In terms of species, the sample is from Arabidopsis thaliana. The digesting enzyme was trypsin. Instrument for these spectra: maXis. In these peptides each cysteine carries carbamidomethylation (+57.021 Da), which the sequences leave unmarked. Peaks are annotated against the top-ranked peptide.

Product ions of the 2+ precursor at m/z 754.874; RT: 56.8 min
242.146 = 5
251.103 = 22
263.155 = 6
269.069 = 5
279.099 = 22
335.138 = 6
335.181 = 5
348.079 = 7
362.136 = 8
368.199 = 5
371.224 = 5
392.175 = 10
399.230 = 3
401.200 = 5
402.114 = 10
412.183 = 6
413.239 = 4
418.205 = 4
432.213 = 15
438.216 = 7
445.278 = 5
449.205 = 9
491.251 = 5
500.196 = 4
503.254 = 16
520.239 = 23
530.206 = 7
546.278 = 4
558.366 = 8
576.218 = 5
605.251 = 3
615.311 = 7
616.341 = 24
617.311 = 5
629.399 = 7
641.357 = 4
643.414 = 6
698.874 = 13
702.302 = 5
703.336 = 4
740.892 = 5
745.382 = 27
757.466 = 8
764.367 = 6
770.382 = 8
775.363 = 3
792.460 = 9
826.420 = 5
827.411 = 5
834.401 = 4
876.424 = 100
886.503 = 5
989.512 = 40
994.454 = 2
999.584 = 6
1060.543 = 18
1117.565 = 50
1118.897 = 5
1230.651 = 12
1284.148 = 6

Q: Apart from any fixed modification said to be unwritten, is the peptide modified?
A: Nope.

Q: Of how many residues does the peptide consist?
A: 13 residues.

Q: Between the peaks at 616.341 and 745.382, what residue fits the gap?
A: Gap: 129.041 | Match: glutamate (E) | Residue mass: 129.043

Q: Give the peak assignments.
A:
432.213: y3+ +QER
503.254: y4+ +A
616.341: y5+ +L
745.382: y6+ +E
876.424: y7+ +M
989.512: y8+ +L
1060.543: y9+ +A
1117.565: y10+ +G
1230.651: y11+ +I
279.099: b2+ +DY
392.175: b3+ +I
449.205: b4+ +G
520.239: b5+ +A
764.367: b7+ +LM
615.311: b6-H2O+
251.103: a2+

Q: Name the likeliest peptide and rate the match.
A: DYIGALMELAQER, 99%

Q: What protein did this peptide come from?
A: Translation factor GUF1 homolog, chloroplastic (At5g08650, Q9FNM5), residues 494 to 506.